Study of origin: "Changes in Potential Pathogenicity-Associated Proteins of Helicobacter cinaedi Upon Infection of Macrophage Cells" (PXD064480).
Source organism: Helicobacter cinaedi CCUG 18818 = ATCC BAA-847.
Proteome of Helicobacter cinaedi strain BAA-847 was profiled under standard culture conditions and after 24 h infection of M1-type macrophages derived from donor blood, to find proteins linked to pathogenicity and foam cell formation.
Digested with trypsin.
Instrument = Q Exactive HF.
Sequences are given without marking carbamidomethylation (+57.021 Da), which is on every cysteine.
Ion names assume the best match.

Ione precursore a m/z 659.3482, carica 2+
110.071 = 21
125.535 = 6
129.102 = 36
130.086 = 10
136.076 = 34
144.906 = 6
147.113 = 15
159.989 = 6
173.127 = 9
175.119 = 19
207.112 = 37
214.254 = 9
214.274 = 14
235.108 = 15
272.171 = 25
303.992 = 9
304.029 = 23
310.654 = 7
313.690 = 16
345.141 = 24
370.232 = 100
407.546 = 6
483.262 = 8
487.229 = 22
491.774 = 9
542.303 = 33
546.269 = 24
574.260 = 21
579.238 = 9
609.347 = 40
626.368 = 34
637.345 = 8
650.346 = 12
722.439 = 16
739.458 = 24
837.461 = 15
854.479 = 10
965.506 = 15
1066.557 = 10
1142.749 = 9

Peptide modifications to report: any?
Nope.

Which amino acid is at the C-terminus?
Residue: arginine (R).

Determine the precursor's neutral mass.
The m/z less the proton mass (1.00728), all multiplied by 2, is 1316.682 Da.

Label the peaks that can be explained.
- y1, 175.119
- y2, 272.171
- y5, 626.368
- y5²⁺, 313.690
- y6, 739.458
- y6²⁺, 370.232
- y7, 854.479
- y8²⁺, 491.774
- y9²⁺, 542.303
- b2, 235.108
- b5, 579.238
- y5-NH3, 609.347
- y6-NH3, 722.439
- y7-NH3, 837.461
- y8-NH3, 965.506
- y8-NH3²⁺, 483.262
- y9-NH3, 1066.557
- a2, 207.112
- precursor-H2O²⁺, 650.346
- TQD internal, 345.141
- imm. Y, 136.076

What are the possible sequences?
AYTQDLPTRPR [0.99]

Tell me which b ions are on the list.
b2 and b5.